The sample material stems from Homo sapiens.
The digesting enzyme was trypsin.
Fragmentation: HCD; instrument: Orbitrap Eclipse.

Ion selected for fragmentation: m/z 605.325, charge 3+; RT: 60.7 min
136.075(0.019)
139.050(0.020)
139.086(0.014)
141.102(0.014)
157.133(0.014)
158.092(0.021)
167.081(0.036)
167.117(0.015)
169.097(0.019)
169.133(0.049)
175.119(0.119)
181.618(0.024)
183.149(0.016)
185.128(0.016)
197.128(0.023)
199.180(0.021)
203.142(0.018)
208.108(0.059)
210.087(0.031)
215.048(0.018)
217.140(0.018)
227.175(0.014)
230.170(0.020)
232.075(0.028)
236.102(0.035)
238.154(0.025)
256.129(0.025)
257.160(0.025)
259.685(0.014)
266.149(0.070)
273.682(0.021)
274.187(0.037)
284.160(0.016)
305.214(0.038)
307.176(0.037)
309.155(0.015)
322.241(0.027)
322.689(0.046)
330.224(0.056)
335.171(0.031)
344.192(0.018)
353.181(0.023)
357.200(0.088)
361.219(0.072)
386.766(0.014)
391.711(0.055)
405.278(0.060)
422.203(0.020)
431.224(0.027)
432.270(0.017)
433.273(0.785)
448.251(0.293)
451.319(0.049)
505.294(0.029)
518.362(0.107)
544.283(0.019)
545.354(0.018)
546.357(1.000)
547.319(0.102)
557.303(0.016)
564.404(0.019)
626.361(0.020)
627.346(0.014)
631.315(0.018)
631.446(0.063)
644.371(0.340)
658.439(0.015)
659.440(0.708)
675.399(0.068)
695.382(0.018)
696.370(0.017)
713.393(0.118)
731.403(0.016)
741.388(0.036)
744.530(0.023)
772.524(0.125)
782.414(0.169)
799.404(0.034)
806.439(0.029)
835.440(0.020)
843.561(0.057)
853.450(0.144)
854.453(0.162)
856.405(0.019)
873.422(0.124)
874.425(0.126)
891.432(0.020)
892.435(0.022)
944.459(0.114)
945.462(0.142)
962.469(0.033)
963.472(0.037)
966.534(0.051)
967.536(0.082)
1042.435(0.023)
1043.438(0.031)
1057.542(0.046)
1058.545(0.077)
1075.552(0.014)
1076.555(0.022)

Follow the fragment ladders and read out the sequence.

The neutral mass of the precursor (m/z 605.325, 3+) is 1812.953 Da.

With water plus a proton (19.018) as the starting point, the y ladder from the C-terminus reads:
y1 175.119: +156.101 = R
y2 274.187: +99.068 = V
y3 361.219: +87.032 = S
y4 448.251: +87.032 = S
y5 547.319: +99.068 = V
y6 644.371: +97.052 = P
y? 1042.435: +398.064 = residues not identified by this step
Subtract the last y ion from the whole peptide (MH+): 771.53 = residues not identified by this step

Reading from the N-terminal end, the b series starts at a proton (1.007):
b1 433.273: +432.266 = Q with the terminal +304.21
b2 546.357: +113.084 = L/I
b3 659.440: +113.083 = L/I
b4 772.524: +113.084 = L/I
b5 843.561: +71.037 = A

Given the precursor mass, the b ion at 843.561 and the y ion at 644.371 break bonds that are 327.04 apart: residues not identified by this step

That gives (+304.21)-QLLLA<gap 327.04>PVSSVR; these steps do not settle the rest. Leu and Ile weigh the same, so both are written L.

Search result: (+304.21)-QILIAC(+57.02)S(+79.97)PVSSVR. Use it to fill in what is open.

The gap of 327.04 is C(+57.02)S(+79.97), calculated 327.029.
Total: 1812.949 Da calculated, 1812.953 Da from the precursor.

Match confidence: 99%
Peak annotations:
- 157.13: int IA-CO
- 158.09: y1-NH3
- 169.13: int PV-CO
- 175.12: y1
- 185.13: int IA
- 197.13: int PV
- 199.18: int IL-CO
- 227.18: int IL
- 232.08: int AC(+57.02)
- 257.16: y2-NH3
- 266.15: int PVS-H2O
- 274.19: y2
- 284.16: int PVS
- 305.21: intact tag
- 322.69: y6++
- 344.19: y3-NH3
- 357.20: y7-H3PO4++
- 361.22: y3
- 405.28: a1
- 431.22: y4-NH3
- 433.27: b1
- 448.25: y4
- 518.36: a2
- 546.36: b2
- 547.32: y5
- 626.36: y6-H2O
- 627.35: y6-NH3
- 631.45: a3
- 644.37: y6
- 659.44: b3
- 713.39: y7-H3PO4
- 744.53: a4
- 772.52: b4
- 843.56: b5
- 873.42: y8-H3PO4
- 874.43: y8-H3PO4 isotope
- 944.46: y9-H3PO4
- 1042.44: y9
- 1057.54: y10-H3PO4